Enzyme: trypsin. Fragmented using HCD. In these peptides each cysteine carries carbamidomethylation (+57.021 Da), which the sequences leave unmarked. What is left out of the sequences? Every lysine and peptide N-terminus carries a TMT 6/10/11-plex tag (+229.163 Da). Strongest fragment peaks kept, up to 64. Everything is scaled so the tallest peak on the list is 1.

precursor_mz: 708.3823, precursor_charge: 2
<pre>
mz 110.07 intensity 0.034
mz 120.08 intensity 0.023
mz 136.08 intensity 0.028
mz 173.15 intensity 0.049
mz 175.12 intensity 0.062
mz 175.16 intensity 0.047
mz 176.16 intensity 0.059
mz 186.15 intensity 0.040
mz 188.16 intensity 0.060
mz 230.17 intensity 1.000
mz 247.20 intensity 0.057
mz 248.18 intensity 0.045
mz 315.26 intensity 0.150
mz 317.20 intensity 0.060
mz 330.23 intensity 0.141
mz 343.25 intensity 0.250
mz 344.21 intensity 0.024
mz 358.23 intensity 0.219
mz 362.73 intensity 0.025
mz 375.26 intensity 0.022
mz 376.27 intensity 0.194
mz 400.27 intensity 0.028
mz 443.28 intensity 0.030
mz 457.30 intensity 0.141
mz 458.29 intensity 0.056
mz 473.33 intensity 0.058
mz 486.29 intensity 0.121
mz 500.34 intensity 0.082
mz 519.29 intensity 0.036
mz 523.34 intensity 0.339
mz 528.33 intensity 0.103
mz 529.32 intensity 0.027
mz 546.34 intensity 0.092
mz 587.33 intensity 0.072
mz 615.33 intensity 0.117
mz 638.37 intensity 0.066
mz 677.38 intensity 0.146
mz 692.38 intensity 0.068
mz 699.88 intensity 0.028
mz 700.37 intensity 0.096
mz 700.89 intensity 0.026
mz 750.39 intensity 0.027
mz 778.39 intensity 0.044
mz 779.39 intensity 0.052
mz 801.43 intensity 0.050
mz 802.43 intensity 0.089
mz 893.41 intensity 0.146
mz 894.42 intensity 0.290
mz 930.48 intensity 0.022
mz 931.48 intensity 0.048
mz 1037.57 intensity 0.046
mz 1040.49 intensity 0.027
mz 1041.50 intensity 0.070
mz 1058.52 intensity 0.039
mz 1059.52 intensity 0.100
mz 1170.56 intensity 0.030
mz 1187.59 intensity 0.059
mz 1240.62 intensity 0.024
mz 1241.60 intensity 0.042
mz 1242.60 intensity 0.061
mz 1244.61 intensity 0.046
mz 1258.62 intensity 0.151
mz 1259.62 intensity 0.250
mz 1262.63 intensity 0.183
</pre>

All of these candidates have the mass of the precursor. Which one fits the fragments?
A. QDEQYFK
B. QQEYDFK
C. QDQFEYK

QQEYDFK, listed as B. Per candidate, the matched b and y ions number 6 for A, 12 for B and 4 for C.

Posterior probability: 0.99
Fragment ions: Imm-F (120.08), Imm-Y (136.08), whole tag (230.17), a1 (330.23), b1 (358.23), y1 (376.27), a2 (458.29), b2 (486.29), y2 (523.34), a3 (587.33), b3 (615.33), y3 (638.37), parent-NH3 2+ (699.88), b4 (778.39), y4 (801.43), b5 (893.41), y5 (930.48), b6 (1040.49), y6-NH3 (1041.50), y6 (1058.52)